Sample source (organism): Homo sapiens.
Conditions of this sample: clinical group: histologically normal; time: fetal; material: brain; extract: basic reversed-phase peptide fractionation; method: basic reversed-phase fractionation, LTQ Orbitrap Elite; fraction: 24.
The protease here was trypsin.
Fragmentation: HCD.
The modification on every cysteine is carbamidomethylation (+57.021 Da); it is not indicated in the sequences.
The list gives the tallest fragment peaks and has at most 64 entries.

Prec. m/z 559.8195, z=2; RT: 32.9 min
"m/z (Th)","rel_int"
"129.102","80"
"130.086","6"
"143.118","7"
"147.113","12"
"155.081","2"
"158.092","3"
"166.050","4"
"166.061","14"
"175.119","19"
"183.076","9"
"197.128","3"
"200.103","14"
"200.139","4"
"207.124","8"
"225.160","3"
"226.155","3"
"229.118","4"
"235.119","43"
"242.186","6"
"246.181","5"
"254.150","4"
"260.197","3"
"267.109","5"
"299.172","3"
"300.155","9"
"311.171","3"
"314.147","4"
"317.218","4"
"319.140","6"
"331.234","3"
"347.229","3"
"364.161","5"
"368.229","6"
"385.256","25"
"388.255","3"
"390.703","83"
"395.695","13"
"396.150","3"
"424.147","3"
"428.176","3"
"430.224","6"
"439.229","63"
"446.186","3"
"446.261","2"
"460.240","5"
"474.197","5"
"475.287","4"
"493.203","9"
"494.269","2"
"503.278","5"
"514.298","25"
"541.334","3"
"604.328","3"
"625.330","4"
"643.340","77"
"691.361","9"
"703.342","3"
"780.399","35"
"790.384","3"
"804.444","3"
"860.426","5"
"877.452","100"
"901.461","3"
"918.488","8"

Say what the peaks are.
175.119 [y1+], 385.256 [y3+], 514.298 [y4+], 643.340 [y5+], 780.399 [y6+], 390.703 [y6++], 877.452 [y7+], 439.229 [y7++], 503.278 [y8++], 242.186 [b2+], 158.092 [y1-NH3+], 368.229 [y3-NH3+], 625.330 [y5-H2O+], 860.426 [y7-NH3+], 430.224 [y7-H2O++], 494.269 [y8-H2O++], 225.160 [b2-NH3+], 207.124 [int PH-CO], 226.155 [int KP], 235.119 [int PH], 267.109 [int HE], 364.161 [int PHE], 396.150 [int HEE], 493.203 [int PHEE], 703.342 [int PHEEPL]

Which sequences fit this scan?
#1 LKPHEEPLR 0.99

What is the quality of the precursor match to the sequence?
The deviation from the calculated m/z of 559.8195 is 0.0 ppm.

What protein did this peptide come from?
Tyrosine-protein phosphatase non-receptor type 9 (PTPN9, P43378), residues 80 to 88.